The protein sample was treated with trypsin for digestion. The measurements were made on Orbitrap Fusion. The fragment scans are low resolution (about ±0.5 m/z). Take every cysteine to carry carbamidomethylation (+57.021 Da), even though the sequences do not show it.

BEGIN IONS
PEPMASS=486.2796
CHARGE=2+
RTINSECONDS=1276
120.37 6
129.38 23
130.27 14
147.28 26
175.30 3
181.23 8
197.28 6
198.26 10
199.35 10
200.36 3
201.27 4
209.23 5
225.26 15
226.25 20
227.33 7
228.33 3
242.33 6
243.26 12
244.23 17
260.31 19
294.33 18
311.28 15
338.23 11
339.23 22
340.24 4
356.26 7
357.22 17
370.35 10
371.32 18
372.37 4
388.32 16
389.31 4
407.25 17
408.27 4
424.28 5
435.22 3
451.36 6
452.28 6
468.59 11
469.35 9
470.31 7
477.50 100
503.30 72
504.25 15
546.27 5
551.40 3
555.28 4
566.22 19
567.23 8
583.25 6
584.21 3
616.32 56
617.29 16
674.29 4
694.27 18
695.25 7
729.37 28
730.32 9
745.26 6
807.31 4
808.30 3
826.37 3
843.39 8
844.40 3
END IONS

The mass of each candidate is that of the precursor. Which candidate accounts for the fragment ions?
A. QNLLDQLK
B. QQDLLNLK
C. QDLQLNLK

Select A (QNLLDQLK).

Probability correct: 0.99
Fragment ions:
147.28 y1
260.31 y2
388.32 y3
503.30 y4
616.32 y5
729.37 y6
843.39 y7
243.26 b2
356.26 b3
242.33 y2-H2O
370.35 y3-H2O
371.32 y3-NH3
225.26 b2-H2O
226.25 b2-NH3
338.23 b3-H2O
339.23 b3-NH3
451.36 b4-H2O
566.22 b5-H2O
694.27 b6-H2O
477.50 precursor-H2O²⁺
372.37 y3-NH3 13C
389.31 y3 13C
504.25 y4 13C
567.23 b5-H2O 13C
617.29 y5 13C
730.32 y6 13C
844.40 y7 13C